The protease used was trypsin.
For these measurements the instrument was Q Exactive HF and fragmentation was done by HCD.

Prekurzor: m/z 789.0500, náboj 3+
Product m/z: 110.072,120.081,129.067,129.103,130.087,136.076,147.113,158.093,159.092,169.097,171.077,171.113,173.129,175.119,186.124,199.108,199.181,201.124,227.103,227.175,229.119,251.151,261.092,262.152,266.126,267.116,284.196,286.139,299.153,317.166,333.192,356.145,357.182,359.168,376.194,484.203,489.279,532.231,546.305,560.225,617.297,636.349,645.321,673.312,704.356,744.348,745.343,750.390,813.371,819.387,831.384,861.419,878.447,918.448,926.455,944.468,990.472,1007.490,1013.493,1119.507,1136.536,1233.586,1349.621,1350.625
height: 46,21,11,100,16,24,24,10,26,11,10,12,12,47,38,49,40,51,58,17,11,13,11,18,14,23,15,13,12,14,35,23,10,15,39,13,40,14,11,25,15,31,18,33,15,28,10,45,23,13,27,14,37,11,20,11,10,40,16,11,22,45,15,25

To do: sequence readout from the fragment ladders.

The precursor, m/z 789.0500 with charge state 3+, has neutral mass 2364.128 Da.

y ions, from the C-terminus, starting at water plus a proton (19.018):
y1 175.119: +156.101 = R
y2 262.152: +87.033 = S
y3 376.194: +114.042 = N
y4 489.279: +113.085 = L/I
y5 636.349: +147.070 = F
y6 750.390: +114.041 = N
y7 878.447: +128.057 = Q
y8 1007.490: +129.043 = E
y9 1136.536: +129.046 = E
y10 1233.586: +97.050 = P
The last y ion falls 1131.55 short of MH+, which corresponds to unidentified residues

Reading the b ions from the N-terminus, with a proton (1.007) as the start:
b? 560.225: +559.218 = unidentified residues
b? 673.312: +113.087 = L/I
b? 744.348: +71.036 = A
b? 831.384: +87.036 = S
b? 944.468: +113.084 = L/I

Between the cleavages of b 944.468 and y 1233.586, by the precursor mass: 188.09 = a gap (could be S + T, in either order)

These steps get as far as (559.218 Da)LASL(188.09 Da)PEEQNFLNSR, leaving the gaps open. I and L are not distinguished.

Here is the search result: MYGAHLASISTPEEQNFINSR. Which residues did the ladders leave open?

MYGAH weighs 559.221, for the gap of 559.218.
ST weighs 188.080, for the gap of 188.09.
Peptide mass: 2364.117 Da (calculated).

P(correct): 99%
Explained peaks:
* 175.12 = y1+
* 262.15 = y2+
* 376.19 = y3+
* 489.28 = y4+
* 636.35 = y5+
* 750.39 = y6+
* 878.45 = y7+
* 1007.49 = y8+
* 1136.54 = y9+
* 1233.59 = y10+
* 617.30 = y10++
* 560.23 = b5+
* 673.31 = b6+
* 744.35 = b7+
* 831.38 = b8+
* 944.47 = b9+
* 158.09 = y1-NH3+
* 359.17 = y3-NH3+
* 861.42 = y7-NH3+
* 990.47 = y8-NH3+
* 1119.51 = y9-NH3+
* 813.37 = b8-H2O+
* 926.46 = b9-H2O+
* 1013.49 = b10-H2O+
* 267.12 = a2+
* 532.23 = a5+
* 645.32 = a6+
* 129.07 = int. GA
* 171.11 = int. TP-CO
* 173.13 = int. SI-CO
* 199.11 = int. TP
* 201.12 = int. SI
* 227.10 = int. PE
* 251.15 = int. HL
* 266.13 = int. GAH
* 286.14 = int. STP
* 356.15 = int. PEE
* 484.20 = int. PEEQ
* 110.07 = imm. H
* 120.08 = imm. F
* 136.08 = imm. Y
Likely co-fragmented peptide: ILGADTSVDLEETGR (2+), giving b2+ 227.18, b3+ 284.20, y6+ 704.36, y7+ 819.39, y8+ 918.45, y13+ 1349.62